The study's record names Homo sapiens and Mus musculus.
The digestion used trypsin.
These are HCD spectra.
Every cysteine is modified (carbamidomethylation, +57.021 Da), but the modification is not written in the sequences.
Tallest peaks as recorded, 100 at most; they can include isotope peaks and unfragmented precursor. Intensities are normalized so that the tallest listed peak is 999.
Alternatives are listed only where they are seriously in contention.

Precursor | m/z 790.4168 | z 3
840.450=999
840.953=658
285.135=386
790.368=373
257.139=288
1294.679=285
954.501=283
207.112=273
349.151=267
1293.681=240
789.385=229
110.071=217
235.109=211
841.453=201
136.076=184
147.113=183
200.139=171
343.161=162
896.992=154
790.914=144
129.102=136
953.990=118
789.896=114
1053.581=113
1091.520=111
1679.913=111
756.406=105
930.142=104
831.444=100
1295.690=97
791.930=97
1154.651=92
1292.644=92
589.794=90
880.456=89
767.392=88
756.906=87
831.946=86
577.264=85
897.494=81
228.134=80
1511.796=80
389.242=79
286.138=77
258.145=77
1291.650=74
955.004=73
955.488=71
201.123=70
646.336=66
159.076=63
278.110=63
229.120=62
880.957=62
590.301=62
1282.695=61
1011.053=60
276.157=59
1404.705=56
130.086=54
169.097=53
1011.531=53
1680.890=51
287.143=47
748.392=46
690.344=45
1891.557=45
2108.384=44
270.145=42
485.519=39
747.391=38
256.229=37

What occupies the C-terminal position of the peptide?
K, that is, lysine.

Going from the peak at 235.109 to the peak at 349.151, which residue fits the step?
The separation is 114.042, consistent with asparagine (N) at residue mass 114.043.

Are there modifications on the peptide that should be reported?
No.

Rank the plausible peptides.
{"AYNIDIPATQQTTHIEALLEK": 0.99}

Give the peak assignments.
147.11 = y1; 276.16 = y2; 389.24 = y3; 1053.58 = y9; 1154.65 = y10; 1282.70 = y11; 1511.80 = y13; 756.41 = y13++; 1679.91 = y15; 840.45 = y15++; 896.99 = y16++; 954.50 = y17++; 1011.05 = y18++; 235.11 = b2; 349.15 = b3; 577.26 = b5; 690.34 = b6; 129.10 = y1-H2O; 130.09 = y1-NH3; 258.15 = y2-H2O; 747.39 = y13-H2O++; 831.44 = y15-H2O++; 207.11 = a2; 169.10 = internal-PA; 200.14 = internal-NI-CO; 201.12 = internal-ID-CO; 228.13 = internal-NI; 229.12 = internal-ID; 270.15 = internal-PAT; 343.16 = internal-NID; 110.07 = imm. H; 136.08 = imm. Y; 756.91 = y13++ iso1; 831.95 = y15-H2O++ iso1; 840.95 = y15++ iso1; 841.45 = y15++ iso2; 897.49 = y16++ iso1; 955.00 = y17++ iso1